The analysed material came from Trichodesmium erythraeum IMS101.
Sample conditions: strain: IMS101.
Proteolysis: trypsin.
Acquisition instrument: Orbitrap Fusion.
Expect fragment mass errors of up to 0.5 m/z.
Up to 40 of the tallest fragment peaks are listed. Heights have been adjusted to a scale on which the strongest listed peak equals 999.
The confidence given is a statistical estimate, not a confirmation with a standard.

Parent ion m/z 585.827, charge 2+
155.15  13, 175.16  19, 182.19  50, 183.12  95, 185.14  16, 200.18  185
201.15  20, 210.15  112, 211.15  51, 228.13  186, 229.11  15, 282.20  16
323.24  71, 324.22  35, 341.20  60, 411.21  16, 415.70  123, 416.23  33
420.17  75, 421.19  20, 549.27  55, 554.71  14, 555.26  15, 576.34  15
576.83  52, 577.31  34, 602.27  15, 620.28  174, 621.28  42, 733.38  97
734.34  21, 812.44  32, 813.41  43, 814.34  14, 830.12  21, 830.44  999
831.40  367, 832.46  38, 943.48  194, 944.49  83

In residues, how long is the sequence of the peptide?
It contains 11 residues.

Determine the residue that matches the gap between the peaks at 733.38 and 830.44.
The residue mass of proline (P) is 97.05, which matches the gap of 97.06.

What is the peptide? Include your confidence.
QVIPLAETGSR
Estimated confidence: secure, 99%

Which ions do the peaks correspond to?
y1 = 175.16, y5 = 549.27, y6 = 620.28, y7 = 733.38, y8 = 830.44, y8^2 = 415.70, y9 = 943.48, b2 = 228.13, b3 = 341.20, y6-18 = 602.27, y8-18 = 812.44, y8-17 = 813.41, b2-18 = 210.15, b3-18 = 323.24, a2 = 200.18, precursor-18^2 = 576.83, y6+i = 621.28, y8-17+i = 814.34, y8+i = 831.40, y9+i = 944.49